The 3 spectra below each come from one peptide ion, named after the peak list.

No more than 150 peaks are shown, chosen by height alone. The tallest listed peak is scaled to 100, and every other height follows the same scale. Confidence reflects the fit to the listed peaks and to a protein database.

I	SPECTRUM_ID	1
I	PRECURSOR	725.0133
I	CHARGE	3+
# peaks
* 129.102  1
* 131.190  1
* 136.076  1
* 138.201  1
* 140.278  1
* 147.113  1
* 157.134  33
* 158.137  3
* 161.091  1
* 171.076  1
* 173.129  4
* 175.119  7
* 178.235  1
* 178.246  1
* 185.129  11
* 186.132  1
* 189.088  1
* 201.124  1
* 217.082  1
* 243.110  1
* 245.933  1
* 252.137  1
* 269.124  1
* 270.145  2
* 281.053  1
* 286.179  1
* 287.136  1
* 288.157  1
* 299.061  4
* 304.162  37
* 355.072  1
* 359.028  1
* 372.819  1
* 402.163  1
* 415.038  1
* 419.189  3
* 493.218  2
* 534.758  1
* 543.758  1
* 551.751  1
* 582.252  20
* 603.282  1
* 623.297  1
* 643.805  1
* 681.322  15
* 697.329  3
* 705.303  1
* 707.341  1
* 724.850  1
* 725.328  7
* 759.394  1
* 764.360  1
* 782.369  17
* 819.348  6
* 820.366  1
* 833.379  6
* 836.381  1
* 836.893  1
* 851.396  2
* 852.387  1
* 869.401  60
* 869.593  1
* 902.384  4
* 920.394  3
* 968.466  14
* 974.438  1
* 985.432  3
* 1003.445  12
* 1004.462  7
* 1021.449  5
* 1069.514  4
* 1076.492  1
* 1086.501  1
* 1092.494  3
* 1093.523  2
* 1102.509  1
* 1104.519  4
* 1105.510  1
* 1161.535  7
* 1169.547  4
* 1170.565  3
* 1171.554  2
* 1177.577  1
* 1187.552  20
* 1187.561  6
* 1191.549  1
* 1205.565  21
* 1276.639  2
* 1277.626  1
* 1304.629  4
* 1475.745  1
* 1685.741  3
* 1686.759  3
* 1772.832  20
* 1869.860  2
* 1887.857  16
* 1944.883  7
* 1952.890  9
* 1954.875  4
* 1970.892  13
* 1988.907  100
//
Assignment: AITDTTREDTTVSTVYDER
Probability correct: 0.99
Cleavages seen: 14 of 18; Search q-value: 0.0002; Protein: Titin isoform X1 (LOC113495447, A0A7E5VNR1)
Explained peaks: 1988.907 y17+; 869.401 y7+; 304.162 y2+; 157.134 a2+; 1205.565 b11+; 1187.552 b11-H2O+; 1772.832 y15+; 582.252 y4+; 782.369 y6+; 1887.857 y16+; 681.322 y5+; 968.466 y8+; 1970.892 y17-H2O+; 185.129 b2+; 175.119 y1+; 1069.514 y9+; 173.129 internal-TV-CO; 1104.519 b10+; 1304.629 b12+; 419.189 y3+; 1170.565 y10+; 158.137 a2+ isotope; 851.396 y7-H2O+; 1276.639 a12+; 270.145 internal-TVS-H2O; 1869.860 b17+; 201.124 internal-TV; 1086.501 b10-H2O+; 189.088 internal-ST; 759.394 b7+; 402.163 y3-NH3+; 1177.577 a11+; 543.758 b10-H2O++; 286.179 b3+; 288.157 internal-TVS; 603.282 b11++; 287.136 y2-NH3+; 136.076 Imm-Y; 217.082 internal-TD; 764.360 y6-H2O+; 171.076 internal-ST-H2O; 186.132 b2+ isotope; 161.091 internal-ST-CO

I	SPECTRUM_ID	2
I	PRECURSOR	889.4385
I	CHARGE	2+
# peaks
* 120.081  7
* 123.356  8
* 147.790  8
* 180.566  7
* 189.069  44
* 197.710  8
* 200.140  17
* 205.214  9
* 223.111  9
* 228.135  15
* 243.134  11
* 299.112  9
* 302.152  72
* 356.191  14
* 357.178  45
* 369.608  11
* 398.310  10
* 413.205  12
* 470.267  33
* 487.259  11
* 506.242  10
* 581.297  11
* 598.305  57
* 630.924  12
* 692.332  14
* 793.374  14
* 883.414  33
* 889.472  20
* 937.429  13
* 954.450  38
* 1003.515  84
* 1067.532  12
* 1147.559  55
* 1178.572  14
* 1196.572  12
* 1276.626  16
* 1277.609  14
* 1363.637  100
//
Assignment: MGLLSEGSPLTWEETK
Probability correct: 0.99
Cleavages seen: 9 of 15; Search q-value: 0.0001; Protein: Glutamate--cysteine ligase (LOC113492726, A0A7E5VCZ2)
Explained peaks: 1363.637 y12+; 1003.515 y8+; 302.152 b3+; 1147.559 y10+; 189.069 b2+; 1276.626 y11+; 793.374 y6+; 692.332 y5+; 506.242 y4+

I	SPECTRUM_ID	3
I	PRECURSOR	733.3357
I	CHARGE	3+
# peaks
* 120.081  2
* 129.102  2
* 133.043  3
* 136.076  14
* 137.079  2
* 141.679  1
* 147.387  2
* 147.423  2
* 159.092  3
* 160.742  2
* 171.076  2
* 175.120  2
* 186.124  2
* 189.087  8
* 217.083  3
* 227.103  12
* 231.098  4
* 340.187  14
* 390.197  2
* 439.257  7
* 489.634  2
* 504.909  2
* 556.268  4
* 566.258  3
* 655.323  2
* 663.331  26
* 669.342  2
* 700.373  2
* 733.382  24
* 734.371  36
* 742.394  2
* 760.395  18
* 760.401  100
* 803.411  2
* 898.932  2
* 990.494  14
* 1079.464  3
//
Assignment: SEPELVTEYC(cam)TEPPVEYR
Probability correct: 0.90
Cleavages seen: 6 of 17; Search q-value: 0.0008; Protein: Nesprin-1-like isoform X1 (LOC113497210, A0A7E5VVT2)
Explained peaks: 760.401 y6+; 990.494 y8+; 340.187 internal-PEL; 136.076 Imm-Y; 227.103 internal-EP; 189.087 a2+; 439.257 internal-PELV; 231.098 internal-TE; 556.268 b5+; 217.083 b2+; 133.043 Imm-C(cam); 655.323 b6+; 742.394 y6-H2O+; 175.120 y1+; 137.079 Imm-Y isotope

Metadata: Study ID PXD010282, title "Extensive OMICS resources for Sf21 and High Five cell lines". Species in the dataset: Spodoptera frugiperda and Trichoplusia ni. The proteins underwent trypsin digestion. Where isotope peaks gave a fragment's charge, it was converted to its singly charged m/z.